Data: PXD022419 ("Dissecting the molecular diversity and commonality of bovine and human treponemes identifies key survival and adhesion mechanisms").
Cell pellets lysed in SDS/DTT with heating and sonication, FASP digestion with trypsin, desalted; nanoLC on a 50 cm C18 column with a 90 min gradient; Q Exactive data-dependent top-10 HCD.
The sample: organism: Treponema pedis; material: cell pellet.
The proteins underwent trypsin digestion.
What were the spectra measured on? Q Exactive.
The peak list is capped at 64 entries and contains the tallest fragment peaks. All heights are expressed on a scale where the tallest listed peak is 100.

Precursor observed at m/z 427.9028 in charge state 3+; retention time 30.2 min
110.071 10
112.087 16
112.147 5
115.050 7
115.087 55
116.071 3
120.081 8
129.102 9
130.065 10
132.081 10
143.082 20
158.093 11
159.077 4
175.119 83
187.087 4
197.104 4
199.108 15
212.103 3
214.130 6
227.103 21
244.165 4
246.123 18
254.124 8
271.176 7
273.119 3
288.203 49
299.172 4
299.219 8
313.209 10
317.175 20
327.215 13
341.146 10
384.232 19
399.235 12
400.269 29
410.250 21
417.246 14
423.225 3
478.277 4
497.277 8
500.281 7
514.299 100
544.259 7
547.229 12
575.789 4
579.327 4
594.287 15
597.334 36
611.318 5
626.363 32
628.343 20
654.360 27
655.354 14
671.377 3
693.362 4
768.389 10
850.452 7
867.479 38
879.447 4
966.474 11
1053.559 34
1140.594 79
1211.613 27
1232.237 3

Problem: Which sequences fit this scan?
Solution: RGLTPENPELR
Posterior probability: 99%

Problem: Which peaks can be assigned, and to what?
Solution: 175.119 y1, 288.203 y2, 417.246 y3, 514.299 y4, 628.343 y5, 214.130 b2, 327.215 b3, 654.360 b6, 158.093 y1-NH3, 271.176 y2-NH3, 399.235 y3-H2O, 497.277 y4-NH3, 611.318 y5-NH3, 197.104 b2-NH3, 410.250 b4-H2O, 299.219 a3, 626.363 a6, 341.146 int(PEN), 112.087 imm. R-NH3
Likely also present: AASWNRPPIDR/3 at m/z 428.23, with 143.082 b2, 500.281 y4, 597.334 y5, 867.479 y7, 1053.559 y8, 1140.594 y9